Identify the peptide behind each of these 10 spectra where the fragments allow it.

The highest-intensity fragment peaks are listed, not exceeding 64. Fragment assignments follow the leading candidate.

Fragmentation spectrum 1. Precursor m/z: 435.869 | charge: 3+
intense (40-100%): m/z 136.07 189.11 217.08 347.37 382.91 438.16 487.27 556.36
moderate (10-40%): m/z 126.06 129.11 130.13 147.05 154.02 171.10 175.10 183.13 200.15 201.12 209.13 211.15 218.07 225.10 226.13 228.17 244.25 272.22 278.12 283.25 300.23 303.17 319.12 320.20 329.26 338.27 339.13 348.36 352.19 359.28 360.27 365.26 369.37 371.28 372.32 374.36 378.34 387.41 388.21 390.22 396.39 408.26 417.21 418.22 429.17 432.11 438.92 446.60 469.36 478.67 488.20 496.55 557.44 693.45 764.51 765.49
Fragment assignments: 129.11 [y1-H2O] | 147.05 [y1] | 189.11 [a2] | 217.08 [b2] | 303.17 [y2] | 347.37 [y6-H3PO4²⁺] | 382.91 [y7-H3PO4²⁺] | 390.22 [y3] | 396.39 [y6²⁺] | 487.27 [y4] | 488.20 [y4 iso1] | 496.55 [y9-H3PO4²⁺]
Shortlist:
* SEVQAHS[Phospho]PSRK | 0.99
Backbone bonds with an ion: 6 of 10

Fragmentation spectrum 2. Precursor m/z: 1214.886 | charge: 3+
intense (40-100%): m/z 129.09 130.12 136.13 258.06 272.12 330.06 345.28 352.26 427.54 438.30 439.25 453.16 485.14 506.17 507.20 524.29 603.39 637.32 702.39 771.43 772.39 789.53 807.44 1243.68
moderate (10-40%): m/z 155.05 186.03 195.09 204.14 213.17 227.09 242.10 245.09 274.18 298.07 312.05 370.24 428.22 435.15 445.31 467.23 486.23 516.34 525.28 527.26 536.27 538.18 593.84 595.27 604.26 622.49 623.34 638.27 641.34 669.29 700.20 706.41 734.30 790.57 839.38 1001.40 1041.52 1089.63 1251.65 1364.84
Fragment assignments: no ion series assigned
Shortlist: unidentified

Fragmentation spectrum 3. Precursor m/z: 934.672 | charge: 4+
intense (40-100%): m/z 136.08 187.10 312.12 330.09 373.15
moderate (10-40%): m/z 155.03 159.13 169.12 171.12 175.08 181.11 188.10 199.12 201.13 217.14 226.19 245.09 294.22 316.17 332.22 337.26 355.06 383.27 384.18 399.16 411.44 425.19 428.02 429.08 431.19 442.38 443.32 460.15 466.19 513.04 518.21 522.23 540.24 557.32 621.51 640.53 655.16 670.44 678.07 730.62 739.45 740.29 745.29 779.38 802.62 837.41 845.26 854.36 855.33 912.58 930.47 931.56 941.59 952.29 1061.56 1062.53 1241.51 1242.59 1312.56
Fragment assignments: no ion series assigned
Shortlist: no confident match

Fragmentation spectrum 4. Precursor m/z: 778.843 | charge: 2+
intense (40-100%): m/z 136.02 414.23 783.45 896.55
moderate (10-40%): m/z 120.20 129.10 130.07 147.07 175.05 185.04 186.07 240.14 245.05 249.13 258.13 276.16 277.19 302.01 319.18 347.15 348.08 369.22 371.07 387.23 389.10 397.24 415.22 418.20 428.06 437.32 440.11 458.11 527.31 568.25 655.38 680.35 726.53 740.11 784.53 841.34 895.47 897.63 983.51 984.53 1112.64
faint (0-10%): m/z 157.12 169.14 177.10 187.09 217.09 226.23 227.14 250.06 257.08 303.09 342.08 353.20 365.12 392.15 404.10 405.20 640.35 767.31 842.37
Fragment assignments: 157.12 [y1-H2O or b2-H3PO4] | 175.05 [y1] | 342.08 [b3] | 347.15 [b4-H3PO4] | 397.24 [y4-NH3] | 414.23 [y4] | 415.22 [y4 iso1] | 527.31 [y5] | 655.38 [y6] | 726.53 [y7] | 783.45 [y8] | 784.53 [y8 iso1] | 896.55 [y9] | 897.63 [y9 iso1] | 983.51 [y10] | 984.53 [y10 iso1] | 1112.64 [y11]
Shortlist:
* S[Phospho]SSCESLGAQLPAAR | 0.45
* SS[Phospho]SCESLGAQLPAAR | 0.30
* SSS[Phospho]CESLGAQLPAAR | 0.25
The fragments leave the site open.

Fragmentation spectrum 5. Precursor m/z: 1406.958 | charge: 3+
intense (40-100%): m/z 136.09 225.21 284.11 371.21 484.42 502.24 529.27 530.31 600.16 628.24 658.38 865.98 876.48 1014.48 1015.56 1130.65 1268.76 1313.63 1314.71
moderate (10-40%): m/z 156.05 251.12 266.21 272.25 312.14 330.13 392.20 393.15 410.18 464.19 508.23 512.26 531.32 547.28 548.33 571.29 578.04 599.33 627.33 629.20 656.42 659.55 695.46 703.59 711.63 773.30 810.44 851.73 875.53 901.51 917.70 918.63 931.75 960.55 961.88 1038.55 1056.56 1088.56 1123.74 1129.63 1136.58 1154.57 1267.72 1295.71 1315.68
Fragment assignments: no ion series assigned
Shortlist: unassigned

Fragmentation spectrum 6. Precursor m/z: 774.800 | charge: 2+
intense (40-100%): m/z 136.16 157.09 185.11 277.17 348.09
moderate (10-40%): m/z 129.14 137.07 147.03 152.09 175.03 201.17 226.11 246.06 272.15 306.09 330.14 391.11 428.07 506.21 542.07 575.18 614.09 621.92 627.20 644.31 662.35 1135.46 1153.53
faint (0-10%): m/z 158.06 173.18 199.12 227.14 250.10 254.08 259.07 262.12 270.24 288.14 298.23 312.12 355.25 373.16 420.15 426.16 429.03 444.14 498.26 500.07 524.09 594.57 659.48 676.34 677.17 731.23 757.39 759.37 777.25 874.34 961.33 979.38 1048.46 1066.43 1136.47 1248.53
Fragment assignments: 129.14 [y1-H2O] | 147.03 [y1] | 157.09 [a2] | 185.11 [b2] | 262.12 [y2] | 270.24 [a3] | 298.23 [b3] | 373.16 [y3-H2O] | 391.11 [y3] | 444.14 [a5] | 506.21 [y4] | 575.18 [y5-H3PO4] | 662.35 [y6-H3PO4] | 777.25 [y7-H3PO4] | 979.38 [y9-H3PO4] | 1066.43 [y10-H3PO4] | 1153.53 [y11-H3PO4]
Shortlist:
* AIISSSDDSS[Phospho]DEDK | 0.70
* AIISSSDDS[Phospho]SDEDK | 0.20
The fragments leave the site open.

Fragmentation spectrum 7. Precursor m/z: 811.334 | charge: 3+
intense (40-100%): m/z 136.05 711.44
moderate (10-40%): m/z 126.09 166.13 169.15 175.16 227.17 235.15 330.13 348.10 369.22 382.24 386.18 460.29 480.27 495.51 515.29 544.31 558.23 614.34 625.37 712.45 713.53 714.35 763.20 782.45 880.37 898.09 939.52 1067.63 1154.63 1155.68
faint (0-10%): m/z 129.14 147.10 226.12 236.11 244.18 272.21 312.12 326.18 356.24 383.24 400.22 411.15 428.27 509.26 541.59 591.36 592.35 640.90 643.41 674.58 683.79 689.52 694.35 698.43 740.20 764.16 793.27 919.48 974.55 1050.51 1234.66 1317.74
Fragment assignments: 136.05 [imm(Y)] | 166.13 [b3²⁺] | 175.16 [y1] | 226.12 [b2-H2O] | 227.17 [b2-NH3] | 244.18 [b2] | 272.21 [y2-NH3] | 356.24 [y6²⁺] | 369.22 [y3-NH3] | 386.18 [y3] | 400.22 [b4-H3PO4] | 509.26 [b9-H3PO4²⁺] | 515.29 [y4] | 558.23 [b9²⁺] | 614.34 [y5] | 694.35 [y6-NH3] | 698.43 [b12-H3PO4²⁺] | 711.44 [y6] | 712.45 [y6 iso1] | 782.45 [y19³⁺] | 880.37 [b8-H3PO4] | 919.48 [y15²⁺] | 939.52 [y8] | 1050.51 [y9-NH3] | 1067.63 [y9] | 1154.63 [y10] | 1155.68 [y10 iso1] | 1317.74 [y11]
Shortlist:
* SRSS[Phospho]PST[Phospho]DHYSQEVPVEPNR | 0.30
* SRSS[Phospho]PS[Phospho]TDHYSQEVPVEPNR | 0.20
* SRS[Phospho]SPST[Phospho]DHYSQEVPVEPNR | 0.15
* SRS[Phospho]S[Phospho]PSTDHYSQEVPVEPNR | 0.10
The fragments leave the site open.

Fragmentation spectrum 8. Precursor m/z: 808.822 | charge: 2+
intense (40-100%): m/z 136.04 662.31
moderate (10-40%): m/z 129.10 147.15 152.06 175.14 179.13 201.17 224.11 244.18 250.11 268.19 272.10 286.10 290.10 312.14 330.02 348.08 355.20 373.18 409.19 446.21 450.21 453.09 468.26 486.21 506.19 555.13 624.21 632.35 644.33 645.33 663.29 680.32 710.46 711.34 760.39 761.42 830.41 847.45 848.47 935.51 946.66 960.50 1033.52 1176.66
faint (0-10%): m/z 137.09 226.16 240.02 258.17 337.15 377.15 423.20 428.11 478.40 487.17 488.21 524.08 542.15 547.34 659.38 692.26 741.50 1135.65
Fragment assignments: 175.14 [y1] | 286.10 [b3-H3PO4] | 312.14 [y2] | 373.18 [b4-H3PO4] | 409.19 [y3] | 453.09 [b4-H2O] | 478.40 [y4-H3PO4] | 486.21 [b5-H3PO4] | 662.31 [y6-H3PO4] | 935.51 [y9-H3PO4] | 1033.52 [y9] | 1135.65 [y11-H3PO4]
Shortlist:
* SS[Phospho]ESLSSVPSS[Phospho]PHR | 0.45
* S[Phospho]SESLSSVPSS[Phospho]PHR | 0.30
* SSES[Phospho]LSSVPSS[Phospho]PHR | 0.20
The fragments leave the site open.

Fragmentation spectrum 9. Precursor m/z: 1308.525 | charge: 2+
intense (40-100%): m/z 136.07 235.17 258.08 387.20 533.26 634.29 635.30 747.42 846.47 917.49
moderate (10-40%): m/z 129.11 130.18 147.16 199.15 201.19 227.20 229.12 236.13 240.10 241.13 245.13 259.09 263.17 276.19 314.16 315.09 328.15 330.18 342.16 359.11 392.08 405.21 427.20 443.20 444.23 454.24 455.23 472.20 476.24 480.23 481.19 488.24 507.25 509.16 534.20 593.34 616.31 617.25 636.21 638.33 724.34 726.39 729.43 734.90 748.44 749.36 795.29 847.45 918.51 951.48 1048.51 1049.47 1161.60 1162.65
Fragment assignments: 129.11 [y1-H2O] | 147.16 [y1] | 235.17 [a2] | 245.13 [b2-H2O] | 263.17 [b2] | 276.19 [y2] | 387.20 [y3-H2O] | 392.08 [b3] | 405.21 [y3] | 476.24 [y4] | 507.25 [b4] | 533.26 [y5] | 534.20 [y5 iso1] | 616.31 [y6-H2O] | 634.29 [y6] | 635.30 [y6 iso1] | 729.43 [y7-H2O] | 747.42 [y7] | 748.44 [y7 iso1] | 846.47 [y8] | 847.45 [y8 iso1] | 917.49 [y9] | 918.51 [y9 iso1] | 1048.51 [y10] | 1049.47 [y10 iso1] | 1161.60 [y11] | 1162.65 [y11 iso1]
Shortlist:
* YVEDTDGS[Phospho]S[Phospho]PEDLMAVLTGAEEK | 0.65
* YVEDT[Phospho]DGSS[Phospho]PEDLMAVLTGAEEK | 0.20
* YVEDT[Phospho]DGS[Phospho]SPEDLMAVLTGAEEK | 0.15
The fragments leave the site open.

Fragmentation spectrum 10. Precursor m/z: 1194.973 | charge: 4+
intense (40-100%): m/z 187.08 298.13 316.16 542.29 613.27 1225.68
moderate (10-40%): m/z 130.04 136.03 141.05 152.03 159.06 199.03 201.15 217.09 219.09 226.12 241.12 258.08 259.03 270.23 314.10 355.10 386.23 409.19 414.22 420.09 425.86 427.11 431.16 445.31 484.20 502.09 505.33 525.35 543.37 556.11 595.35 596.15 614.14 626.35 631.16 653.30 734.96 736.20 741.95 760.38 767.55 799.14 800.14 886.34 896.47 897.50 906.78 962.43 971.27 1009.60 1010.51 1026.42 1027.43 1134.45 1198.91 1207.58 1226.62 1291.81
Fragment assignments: no ion series assigned
Shortlist: unassigned

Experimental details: Sample organism: Mus musculus. Data were collected on Orbitrap Fusion Lumos. Fragment m/z values are accurate only to about 0.5.